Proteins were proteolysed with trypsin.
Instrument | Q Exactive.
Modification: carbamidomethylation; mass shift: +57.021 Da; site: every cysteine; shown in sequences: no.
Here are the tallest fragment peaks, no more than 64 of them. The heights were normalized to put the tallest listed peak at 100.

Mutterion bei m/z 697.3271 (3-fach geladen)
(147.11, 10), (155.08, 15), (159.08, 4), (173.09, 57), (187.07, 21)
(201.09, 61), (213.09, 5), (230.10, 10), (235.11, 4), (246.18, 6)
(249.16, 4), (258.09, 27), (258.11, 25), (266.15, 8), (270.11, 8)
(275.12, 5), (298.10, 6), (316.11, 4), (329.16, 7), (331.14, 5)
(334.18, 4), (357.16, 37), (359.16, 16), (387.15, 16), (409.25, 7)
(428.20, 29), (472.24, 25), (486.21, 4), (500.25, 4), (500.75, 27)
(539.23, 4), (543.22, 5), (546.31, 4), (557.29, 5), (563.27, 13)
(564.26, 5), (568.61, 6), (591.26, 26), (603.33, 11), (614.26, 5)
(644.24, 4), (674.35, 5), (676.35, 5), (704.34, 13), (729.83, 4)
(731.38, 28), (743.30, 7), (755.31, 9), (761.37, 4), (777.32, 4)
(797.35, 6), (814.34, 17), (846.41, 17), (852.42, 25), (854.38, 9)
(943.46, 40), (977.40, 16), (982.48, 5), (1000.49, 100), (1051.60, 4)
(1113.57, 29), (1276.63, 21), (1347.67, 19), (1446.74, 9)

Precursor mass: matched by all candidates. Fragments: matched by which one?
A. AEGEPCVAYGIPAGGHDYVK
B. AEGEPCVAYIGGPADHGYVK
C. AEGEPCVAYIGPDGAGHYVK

C, AEGEPCVAYIGPDGAGHYVK. b and y ions that find a matching peak: 20 for A, 22 for B and 24 for C.

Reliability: very high
Matched peaks:
* 147.11 = y1
* 155.08 = internal GP
* 159.08 = internal EG-CO
* 173.09 = a2
* 187.07 = internal EG
* 201.09 = b2
* 213.09 = internal PD
* 230.10 = internal PC-CO
* 235.11 = internal AY
* 246.18 = y2
* 258.09 = internal PC
* 258.11 = b3
* 270.11 = internal GPD
* 298.10 = internal EGE-H2O
* 316.11 = internal EGE
* 331.14 = internal CVA
* 334.18 = internal VAY
* 357.16 = internal PCV
* 359.16 = a4
* 387.15 = b4
* 409.25 = y3
* 428.20 = internal PCVA
* 472.24 = y9 2+
* 486.21 = internal EPCV
* 500.75 = y10 2+
* 546.31 = y4
* 557.29 = y11 2+
* 591.26 = internal PCVAY
* 603.33 = y5
* 644.24 = b6
* 704.34 = internal PCVAYI
* 731.38 = y7
* 743.30 = b7
* 814.34 = b8
* 846.41 = y8
* 852.42 = y16 2+
* 943.46 = y9
* 977.40 = b9
* 982.48 = y10-H2O
* 1000.49 = y10
* 1113.57 = y11
* 1276.63 = y12
* 1347.67 = y13
* 1446.74 = y14